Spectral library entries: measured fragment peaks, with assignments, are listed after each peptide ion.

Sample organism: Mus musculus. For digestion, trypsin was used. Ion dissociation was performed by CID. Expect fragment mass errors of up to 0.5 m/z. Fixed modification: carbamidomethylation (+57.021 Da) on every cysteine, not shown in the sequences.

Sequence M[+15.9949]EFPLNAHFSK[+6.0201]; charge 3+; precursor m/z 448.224
199.19 40
249.09 50 a2
259.06 73 b2-H2O
260.04 44
277.11 114 b2
287.08 77
315.15 39
355.22 86 y6 2+
377.57 72
387.32 68 y3
405.35 43
411.95 81 y7 2+
421.42 75
424.23 117 b3
425.14 42 b3 isotope
427.11 999
430.08 47
432.06 41
436.13 117
436.83 59
438.66 64
439.50 98
442.05 57
460.20 423 y8 2+
460.88 208
501.60 40
521.16 45 b4
524.27 86 y4
525.39 75
534.04 622 y9 2+
535.48 46
550.52 57
557.65 127
558.30 73
571.13 56
589.45 55
595.29 63 y5
598.25 45
603.55 39
709.35 80 y6
Certainty: 99%

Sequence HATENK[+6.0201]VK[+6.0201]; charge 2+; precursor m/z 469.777
135.21 58 y1-H2O
153.24 70 y1
181.15 78 a2
209.18 367 b2
210.21 40
234.21 34 y2-H2O
248.13 34
252.24 97 y2
335.51 46
376.05 49
379.84 47
384.75 89 b7-H2O 2+
385.39 46
393.88 119 b7 2+
402.77 66
439.22 62 b4
451.96 189
460.97 999 precursor-H2O 2+
461.95 42
463.40 43
500.34 90 y4
553.20 57 b5
578.30 50
588.55 80
629.43 65 y5
669.38 32 b6-H2O
687.32 157 b6
688.31 50 b6 isotope
712.41 65 y6-H2O
730.44 523 y6
731.41 114 y6 isotope
750.44 49
768.34 253 b7-H2O
769.35 102
783.49 42 y7-H2O
786.41 109 b7
787.38 49 b7 isotope
801.46 229 y7
802.53 59 y7 isotope
804.42 42
Certainty: 99%

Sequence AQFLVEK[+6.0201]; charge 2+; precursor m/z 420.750
166.19 48
173.09 118
183.13 185 b2-NH3
200.14 287 b2
201.08 153
210.11 295
219.14 143
276.78 111
282.18 71 y2
311.00 42
332.21 45
335.76 117
342.52 45
343.15 243
347.00 117 b3
376.25 40
380.52 52
381.27 118 y3
385.15 55 y6 2+
400.88 60
402.45 82
403.21 218
404.05 123
409.10 81
411.34 141
412.22 240
414.94 97
494.21 90 y4
508.14 51
510.06 269
528.42 55
529.64 45
585.33 57
621.23 149
623.14 81
631.41 43
639.18 180
640.18 110
641.29 999 y5
642.21 281 y5 isotope
Certainty: 99%